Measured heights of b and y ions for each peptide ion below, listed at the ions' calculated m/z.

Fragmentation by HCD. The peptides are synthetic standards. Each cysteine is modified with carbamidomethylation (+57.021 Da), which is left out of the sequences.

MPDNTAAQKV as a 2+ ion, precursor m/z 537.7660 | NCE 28
118.086 2 y1
229.101 4 b2
246.181 18 y2
344.127 4 b3
374.240 3 y3
445.277 7 y4
458.170 3 b4
472.246 100 y9^2+
479.227 2 b9^2+
516.314 8 y5
559.218 4 b5
617.362 6 y6
630.255 6 b6
701.292 8 b7
731.405 10 y7
829.351 13 b8
846.432 24 y8
943.484 50 y9
957.446 1 b9

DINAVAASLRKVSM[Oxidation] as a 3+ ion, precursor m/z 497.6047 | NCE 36
166.053 42 y1
229.118 59 b2
253.085 36 y2
343.161 23 b3
352.154 3 y3
414.198 8 b4
418.737 11 y7^2+
454.255 28 y8^2+
480.249 10 y4
489.774 93 y9^2+
539.308 78 y10^2+
574.826 43 y11^2+
631.848 100 y12^2+
636.350 7 y5
749.434 4 y6
836.466 16 y7
907.503 22 y8
978.540 39 y9
1077.609 7 y10

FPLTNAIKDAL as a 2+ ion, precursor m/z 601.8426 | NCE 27
132.102 10 y1
203.139 8 y2
245.128 31 b2
318.166 4 y3
358.213 14 b3
423.240 1 y8^2+
443.263 1 b8^2+
446.261 28 y4
459.260 9 b4
479.782 4 y9^2+
500.777 26 b9^2+
528.308 100 y10^2+
536.295 38 b10^2+
559.345 12 y5
573.303 6 b5
630.382 9 y6
644.340 10 b6
744.425 21 y7
757.424 17 b7
845.473 39 y8
885.519 8 b8
958.557 32 y9
1000.546 6 b9
1055.609 9 y10
1071.583 7 b10

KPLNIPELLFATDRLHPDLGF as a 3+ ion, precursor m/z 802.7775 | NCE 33
166.086 97 y1
223.108 23 y2
226.155 29 b2
339.239 19 b3
453.276 25 b8^2+
453.282 25 b4
548.271 100 y5
566.366 43 b5
621.317 13 y11^2+
792.461 33 b7
807.936 10 y14^2+
861.501 24 b15^2+
905.545 24 b8
920.983 46 y16^2+
930.031 84 b16^2+
1018.630 16 b9
1069.542 17 y9
1170.590 14 y10
1241.627 20 y11
1388.696 12 y12

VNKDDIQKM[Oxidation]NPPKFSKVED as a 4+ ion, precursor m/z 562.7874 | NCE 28
134.045 7 y1
214.119 20 b2
263.087 11 y2
286.637 2 b5^2+
342.214 1 b3
362.156 4 y3
362.679 3 y6^2+
401.533 1 b10^3+
407.209 3 b7^2+
457.241 7 b4
479.247 5 y12^3+
490.251 3 y4
521.933 5 y13^3+
523.779 20 y9^2+
544.774 2 b9^2+
557.956 2 b14^3+
559.627 37 y14^3+
572.267 27 b5
577.283 6 y5
580.801 3 y10^2+
586.966 2 b15^3+
597.970 11 y15^3+
601.795 17 b10^2+
629.665 10 b16^3+
636.312 22 y16^3+
650.322 4 b11^2+
654.319 10 y11^2+
662.687 9 b17^3+
679.010 85 y17^3+
685.352 8 b6
705.702 4 b18^3+
717.025 100 y18^3+
718.366 28 y12^2+
724.351 12 y6
762.896 2 b13^2+
782.395 7 y13^2+
813.410 3 b7
838.937 3 y14^2+
852.446 3 y7
896.451 3 y15^2+
943.993 2 b16^2+
949.499 5 y8
953.964 4 y16^2+
1046.552 4 y9

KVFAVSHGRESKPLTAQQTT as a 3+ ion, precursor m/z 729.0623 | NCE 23
120.066 8 y1
221.113 13 y2
228.171 21 b2
349.172 11 y3
663.867 21 b12^2+
680.365 13 y12^2+
768.936 11 b14^2+
769.436 10 b7
820.921 11 y15^2+
854.978 12 b16^2+
859.452 11 y8
870.455 16 y16^2+
905.974 12 y17^2+
919.008 28 b17^2+
979.508 100 y18^2+
983.037 29 b18^2+
1029.042 40 y19^2+

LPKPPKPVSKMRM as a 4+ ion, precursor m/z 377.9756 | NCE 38
150.058 2 y1
211.144 2 b2
283.151 1 y4^2+
283.488 1 y7^3+
306.159 10 y2
326.667 3 y5^2+
339.239 1 b3
358.537 1 y9^3+
376.201 2 y6^2+
390.888 5 y10^3+
424.728 36 y7^2+
437.200 17 y3
488.775 11 y8^2+
537.302 13 y9^2+
565.295 8 y4
585.828 52 y10^2+
649.875 1 y11^2+
652.327 44 y5
751.395 17 y6
848.448 100 y7
976.543 11 y8
1073.596 18 y9
1170.649 1 y10

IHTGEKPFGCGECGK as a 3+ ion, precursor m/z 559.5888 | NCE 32
147.113 7 y1
204.134 8 y2
251.150 78 b2
352.198 7 b3
355.633 1 y6^2+
364.165 16 y3
493.208 2 y4
506.205 22 y9^2+
538.262 4 b5
550.229 11 y5
570.252 20 y10^2+
663.284 22 y12^2+
666.357 2 b6
710.260 10 y6
713.808 100 y13^2+
767.281 34 y7
782.338 7 y14^2+
914.349 21 y8
1011.402 86 y9
1139.497 2 y10

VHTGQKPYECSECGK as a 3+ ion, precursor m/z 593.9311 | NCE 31
147.113 3 y1
204.134 6 y2
237.135 67 b2
338.182 8 b3
364.165 10 y3
370.639 1 y6^2+
374.709 1 b7^2+
456.240 1 b8^2+
493.208 2 y4
516.692 1 y8^2+
520.762 2 b9^2+
523.262 4 b5
565.218 19 y9^2+
580.240 6 y5
600.777 1 b10^2+
629.266 11 y10^2+
651.357 3 b6
693.295 1 y11^2+
708.814 2 b12^2+
721.806 19 y12^2+
740.270 13 y6
772.329 100 y13^2+
817.340 2 b14^2+
840.859 4 y14^2+
869.313 12 y7
1032.376 8 y8
1129.429 44 y9
1257.524 2 y10

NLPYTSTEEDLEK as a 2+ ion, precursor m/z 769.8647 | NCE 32
147.113 12 y1
228.134 24 b2
276.155 7 y2
325.187 12 b3
389.239 12 y3
504.266 15 y4
607.775 2 y10^2+
633.309 14 y5
656.301 68 y11^2+
712.843 3 y12^2+
762.352 12 y6
863.399 22 y7
950.431 47 y8
1051.479 99 y9
1214.542 41 y10
1263.574 2 b11
1311.595 100 y11

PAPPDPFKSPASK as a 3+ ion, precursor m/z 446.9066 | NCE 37
147.113 100 y1
169.097 85 b2
234.145 74 y2
266.150 9 b3
305.182 16 y3
402.235 100 y4
431.245 61 y8^2+
469.243 13 b9^2+
478.230 29 b5
488.759 9 y9^2+
489.267 78 y5
537.285 20 y10^2+
585.811 65 y11^2+
617.362 42 y6
764.430 34 y7
861.483 69 y8
937.478 9 b9
976.510 10 y9
1073.563 16 y10

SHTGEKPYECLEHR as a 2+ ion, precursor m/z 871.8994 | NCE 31
175.119 18 y1
225.098 65 b2
312.178 28 y2
326.146 27 b3
383.167 4 b4
441.220 4 y3
512.210 30 b5
554.305 2 y4
616.298 5 y9^2+
640.305 23 b6
709.330 3 y11^2+
714.335 9 y5
759.854 27 y12^2+
828.383 9 y13^2+
843.378 5 y6
1006.441 6 y7
1029.464 3 b9
1103.494 100 y8
1231.589 19 y9
1360.631 3 y10
1417.653 21 y11
1431.621 8 b12
1518.701 16 y12
1568.680 4 b13

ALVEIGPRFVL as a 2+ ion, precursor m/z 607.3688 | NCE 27
132.102 9 y1
185.128 51 b2
231.170 3 y2
284.197 26 b3
401.253 6 y7^2+
413.239 40 b4
492.287 6 b9^2+
515.308 9 y9^2+
526.324 9 b5
541.821 3 b10^2+
583.345 6 b6
631.393 36 y5
688.414 100 y6
801.498 58 y7
836.499 3 b8
930.541 72 y8
983.567 15 b9
1029.609 40 y9
1082.636 7 b10